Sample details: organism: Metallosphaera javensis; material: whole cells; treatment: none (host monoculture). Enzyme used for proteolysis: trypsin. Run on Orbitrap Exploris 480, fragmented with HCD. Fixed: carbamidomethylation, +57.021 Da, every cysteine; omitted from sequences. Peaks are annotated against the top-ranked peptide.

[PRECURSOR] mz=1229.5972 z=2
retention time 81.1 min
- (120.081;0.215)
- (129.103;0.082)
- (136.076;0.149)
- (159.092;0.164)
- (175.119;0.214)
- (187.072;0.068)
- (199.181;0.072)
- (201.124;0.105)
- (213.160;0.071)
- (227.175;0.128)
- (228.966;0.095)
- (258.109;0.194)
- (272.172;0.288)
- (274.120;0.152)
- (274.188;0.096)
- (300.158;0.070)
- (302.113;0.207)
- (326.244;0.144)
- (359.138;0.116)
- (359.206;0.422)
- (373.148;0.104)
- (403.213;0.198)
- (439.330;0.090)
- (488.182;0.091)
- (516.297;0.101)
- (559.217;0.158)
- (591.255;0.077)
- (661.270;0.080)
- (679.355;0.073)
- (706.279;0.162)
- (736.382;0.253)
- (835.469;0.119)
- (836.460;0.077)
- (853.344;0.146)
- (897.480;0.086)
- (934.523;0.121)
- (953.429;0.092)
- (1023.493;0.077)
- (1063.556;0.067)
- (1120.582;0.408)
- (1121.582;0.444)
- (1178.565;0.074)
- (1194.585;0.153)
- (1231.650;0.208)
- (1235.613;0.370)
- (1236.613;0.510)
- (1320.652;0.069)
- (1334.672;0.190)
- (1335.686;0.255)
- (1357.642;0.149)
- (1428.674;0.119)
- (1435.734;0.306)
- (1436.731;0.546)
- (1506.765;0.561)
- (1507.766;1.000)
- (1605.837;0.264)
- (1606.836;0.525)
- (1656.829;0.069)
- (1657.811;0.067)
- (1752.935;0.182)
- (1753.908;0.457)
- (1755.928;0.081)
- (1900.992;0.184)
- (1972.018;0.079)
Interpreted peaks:
175.119 y1 +R
272.172 y2 +P
403.213 y3 +M
516.297 y4 +I
679.355 y5 +Y
736.382 y6 +G
934.523 y8 +VV
1063.556 y9 +E
1120.582 y10 +G
1235.613 y11 +D
1334.672 y12 +V
1435.734 y13 +T
1506.765 y14 +A
1605.837 y15 +V
302.113 b2 +DW
359.138 b3 +G
488.182 b4 +E
559.217 b5 +A
706.279 b6 +F
853.344 b7 +F
274.120 a2
258.109 internal GEA
373.148 internal WGE
120.081 imm(F)
136.076 imm(Y)
159.092 imm(W)
1121.582 y10 M+1
1236.613 y11 M+1
1335.686 y12 M+1
1507.766 y14 M+1
Peptide: DWGEAFFVATVDGEVVGYIMPR - 0.90
Theoretical neutral mass: 2457.1675 Da
Precursor error: +5.0 ppm
Matched intensity: 60%
Bond coverage: 19 of 21
Order not shown by the fragments: D1-W2